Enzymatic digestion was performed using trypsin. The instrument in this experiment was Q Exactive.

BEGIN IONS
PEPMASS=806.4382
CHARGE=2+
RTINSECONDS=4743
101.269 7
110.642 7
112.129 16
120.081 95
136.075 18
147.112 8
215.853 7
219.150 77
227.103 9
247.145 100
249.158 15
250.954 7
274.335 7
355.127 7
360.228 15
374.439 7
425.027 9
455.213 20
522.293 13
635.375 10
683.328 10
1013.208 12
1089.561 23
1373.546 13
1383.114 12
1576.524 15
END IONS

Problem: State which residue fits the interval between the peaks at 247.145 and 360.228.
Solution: Observed difference: 113.083. Matching residue: leucine or isoleucine (L/I). Residue mass: 113.084.

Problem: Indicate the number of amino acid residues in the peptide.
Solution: Number of residues: 13.

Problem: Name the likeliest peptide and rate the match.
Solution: FVLYPELDLDFLK
Conf.: 99%

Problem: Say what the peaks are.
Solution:
- b2, 247.145
- immonium F, 120.081
- a2, 219.150
- y9, 1089.561
- internal PELD, 455.213
- immonium Y, 136.075
- b3, 360.228
- y4, 522.293
- internal PELDLD, 683.328
- y5, 635.375
- internal PE, 227.103
- y1, 147.112

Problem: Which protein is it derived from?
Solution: Serine hydroxymethyltransferase (glyA, A0A7W8LM58, Treponema ruminis), residues 482 to 494; the same sequence is also encoded elsewhere (other genes: 1).

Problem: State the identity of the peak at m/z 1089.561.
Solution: The peak at m/z 1089.561 is the ion y9, which here means the last 9 residues (PELDLDFLK), charge 1+.